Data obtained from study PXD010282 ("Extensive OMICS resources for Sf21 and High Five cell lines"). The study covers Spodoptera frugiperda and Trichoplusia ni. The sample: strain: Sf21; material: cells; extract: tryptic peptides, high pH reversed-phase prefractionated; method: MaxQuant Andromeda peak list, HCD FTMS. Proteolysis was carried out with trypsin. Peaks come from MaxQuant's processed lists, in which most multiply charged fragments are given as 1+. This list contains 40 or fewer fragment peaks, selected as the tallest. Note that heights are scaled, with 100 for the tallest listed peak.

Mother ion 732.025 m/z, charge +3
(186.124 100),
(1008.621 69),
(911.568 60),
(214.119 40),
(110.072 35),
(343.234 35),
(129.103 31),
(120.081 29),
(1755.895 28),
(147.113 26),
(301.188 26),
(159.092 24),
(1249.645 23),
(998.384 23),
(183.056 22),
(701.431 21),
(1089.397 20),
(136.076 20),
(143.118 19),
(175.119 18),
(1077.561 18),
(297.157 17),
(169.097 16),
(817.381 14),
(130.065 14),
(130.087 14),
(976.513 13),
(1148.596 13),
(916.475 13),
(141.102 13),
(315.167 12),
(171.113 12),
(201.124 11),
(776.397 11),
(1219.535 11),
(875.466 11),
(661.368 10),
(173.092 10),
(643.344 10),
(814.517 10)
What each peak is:
| m/z | ion |
|---|---|
| 175.119 | y1 |
| 701.431 | y6 |
| 814.517 | y7 |
| 911.568 | y8 |
| 1008.621 | y9 |
| 171.113 | b2 |
| 1089.397 | b9 |
| 143.118 | a2 |
| 297.157 | internal TVN-H2O |
| 315.167 | internal TVN |
| 110.072 | Imm-H |
Peptide: AVM[Oxidation]ETHEDC[Carbamidomethyl]PPPITVNLVR
Confidence in the match: probable
Modifications: oxidation on M3 and carbamidomethylation on C9
Calculated mass: 2193.0558 Da
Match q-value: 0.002
Neutral mass: 2193.053 Da